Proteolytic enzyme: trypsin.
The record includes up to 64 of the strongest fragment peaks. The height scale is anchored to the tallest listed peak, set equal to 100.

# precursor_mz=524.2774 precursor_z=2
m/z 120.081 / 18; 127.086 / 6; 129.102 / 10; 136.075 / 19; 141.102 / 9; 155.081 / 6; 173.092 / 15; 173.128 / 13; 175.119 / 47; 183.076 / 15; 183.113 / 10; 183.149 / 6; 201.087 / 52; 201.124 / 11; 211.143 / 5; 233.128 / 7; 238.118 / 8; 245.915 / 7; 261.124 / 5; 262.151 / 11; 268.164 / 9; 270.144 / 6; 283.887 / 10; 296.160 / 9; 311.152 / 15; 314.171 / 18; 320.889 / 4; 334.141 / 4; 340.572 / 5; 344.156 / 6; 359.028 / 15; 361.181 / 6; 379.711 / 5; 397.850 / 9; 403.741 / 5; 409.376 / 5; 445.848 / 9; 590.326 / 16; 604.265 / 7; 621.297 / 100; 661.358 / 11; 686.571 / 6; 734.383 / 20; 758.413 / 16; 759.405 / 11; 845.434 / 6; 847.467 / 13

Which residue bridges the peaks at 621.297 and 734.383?
Taking the difference yields 113.086, in agreement with leucine or isoleucine (L/I), residue mass 113.084.

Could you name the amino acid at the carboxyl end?
R, that is, arginine.

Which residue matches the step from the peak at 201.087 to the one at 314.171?
The step is 113.084; leucine or isoleucine (L/I) has residue mass 113.084 and matches it.

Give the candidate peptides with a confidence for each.
EAILPYADR (prob. 99%)

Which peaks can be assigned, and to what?
136.08: imm. Y, 173.09: a2, 175.12: y1, 183.08: b2-H2O, 183.15: int(LP-CO), 201.09: b2, 211.14: int(LP), 233.13: int(PY-CO), 261.12: int(PY), 296.16: b3-H2O, 311.15: y5++, 314.17: b3, 344.16: y3-NH3, 361.18: y3, 621.30: y5, 734.38: y6, 758.41: b7, 847.47: y7

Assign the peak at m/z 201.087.
m/z 201.087: b2, the first 2 residues (EA), charge 1+.

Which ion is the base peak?
The ion y5 gives the peak at m/z 621.297; it corresponds to the last 5 residues (PYADR), charge 1+.

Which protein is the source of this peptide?
Uncharacterized protein (PTSG_09052, F2UM27, Salpingoeca rosetta), residues 252 to 260.

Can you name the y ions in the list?
y1, y3, y5, y6 and y7.